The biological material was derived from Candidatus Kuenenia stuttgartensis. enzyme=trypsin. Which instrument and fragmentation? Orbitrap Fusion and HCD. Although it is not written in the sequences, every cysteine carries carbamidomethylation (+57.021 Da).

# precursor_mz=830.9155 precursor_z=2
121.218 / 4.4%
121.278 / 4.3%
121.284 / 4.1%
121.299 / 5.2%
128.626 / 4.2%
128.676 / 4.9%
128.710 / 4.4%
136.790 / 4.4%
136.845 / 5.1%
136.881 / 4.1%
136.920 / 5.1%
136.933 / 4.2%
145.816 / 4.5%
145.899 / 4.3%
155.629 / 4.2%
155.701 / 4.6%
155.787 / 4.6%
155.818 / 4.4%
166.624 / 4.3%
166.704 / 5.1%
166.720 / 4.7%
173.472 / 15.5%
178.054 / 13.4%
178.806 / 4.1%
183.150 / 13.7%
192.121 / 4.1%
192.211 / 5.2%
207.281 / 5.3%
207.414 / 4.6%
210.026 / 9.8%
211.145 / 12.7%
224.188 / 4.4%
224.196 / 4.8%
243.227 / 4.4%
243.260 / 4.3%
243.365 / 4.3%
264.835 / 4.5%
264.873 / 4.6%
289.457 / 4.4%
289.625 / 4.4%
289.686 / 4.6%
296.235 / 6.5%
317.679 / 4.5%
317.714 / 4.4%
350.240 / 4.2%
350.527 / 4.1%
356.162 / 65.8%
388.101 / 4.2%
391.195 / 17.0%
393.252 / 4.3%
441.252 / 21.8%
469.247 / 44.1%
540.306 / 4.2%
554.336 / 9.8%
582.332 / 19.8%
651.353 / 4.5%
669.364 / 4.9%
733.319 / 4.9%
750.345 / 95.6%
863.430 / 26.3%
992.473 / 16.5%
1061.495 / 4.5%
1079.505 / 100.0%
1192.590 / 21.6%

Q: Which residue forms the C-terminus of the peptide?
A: The residue is arginine (R).

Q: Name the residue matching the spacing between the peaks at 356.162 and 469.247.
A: Between the peaks lies a gap of 113.085, matching leucine or isoleucine (L/I), for which the residue mass is 113.084.

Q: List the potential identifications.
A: [-17.0265]-QFPLISEIPFDSER, confident, 99%

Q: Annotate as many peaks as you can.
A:
183.150 → int PL-CO
211.145 → int PL
356.162 → b3+
391.195 → y3+
441.252 → a4+
469.247 → b4+
540.306 → int PLISE
554.336 → a5+
582.332 → b5+
651.353 → b6-H2O+
669.364 → b6+
733.319 → y6-NH3+
750.345 → y6+
863.430 → y7+
992.473 → y8+
1061.495 → y9-H2O+
1079.505 → y9+
1192.590 → y10+

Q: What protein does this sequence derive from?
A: Strongly similar to cation-transporting ATPase PacL (pacL, Q1Q4V6, Kuenenia stuttgartiensis), residues 429 to 442 (other genes whose proteins hold it: 1).

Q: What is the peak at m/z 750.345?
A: Ion y6+ is the peak at m/z 750.345: the last 6 residues (PFDSER), charge 1+.